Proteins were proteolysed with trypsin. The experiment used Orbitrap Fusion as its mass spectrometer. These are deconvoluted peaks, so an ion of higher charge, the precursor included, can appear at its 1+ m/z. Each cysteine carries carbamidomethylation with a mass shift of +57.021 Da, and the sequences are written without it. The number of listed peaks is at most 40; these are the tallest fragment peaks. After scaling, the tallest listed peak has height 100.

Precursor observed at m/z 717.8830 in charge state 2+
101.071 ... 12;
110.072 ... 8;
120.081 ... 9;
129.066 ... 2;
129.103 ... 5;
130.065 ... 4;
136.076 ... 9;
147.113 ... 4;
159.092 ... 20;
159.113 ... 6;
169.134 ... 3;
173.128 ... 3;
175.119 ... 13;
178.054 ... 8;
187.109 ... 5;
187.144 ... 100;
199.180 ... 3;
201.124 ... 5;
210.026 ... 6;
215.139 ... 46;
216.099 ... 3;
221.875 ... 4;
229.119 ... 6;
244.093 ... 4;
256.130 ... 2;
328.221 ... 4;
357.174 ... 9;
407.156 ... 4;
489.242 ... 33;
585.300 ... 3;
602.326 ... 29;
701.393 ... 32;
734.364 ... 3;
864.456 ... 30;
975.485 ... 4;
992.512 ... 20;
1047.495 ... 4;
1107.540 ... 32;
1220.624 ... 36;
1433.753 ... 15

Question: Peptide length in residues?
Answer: Peptide length = 12 residues.

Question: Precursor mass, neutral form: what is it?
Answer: 1433.751 Da, calculated as (m/z − 1.00728) × 2.

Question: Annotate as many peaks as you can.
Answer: 101.071 Imm-Q; 136.076 Imm-Y; 175.119 y1; 187.144 a2; 201.124 internal LD-CO; 215.139 b2; 216.099 internal DQ-CO; 229.119 internal LD; 244.093 internal DQ; 328.221 b3; 357.174 internal LDQ; 407.156 internal DQY; 489.242 y4; 585.300 y5-NH3; 602.326 y5; 701.393 y6; 734.364 b6; 864.456 y7; 975.485 y8-NH3; 992.512 y8; 1107.540 y9; 1220.624 y10

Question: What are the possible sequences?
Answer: TILDQYVIGQER
Estimated probability: 0.99
Runners-up: none

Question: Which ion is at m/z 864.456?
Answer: The ion y7 accounts for m/z 864.456: the last 7 residues (YVIGQER), charge 1+.

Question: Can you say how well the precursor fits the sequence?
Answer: Theory gives m/z 717.8830; the error is then 0.0 ppm.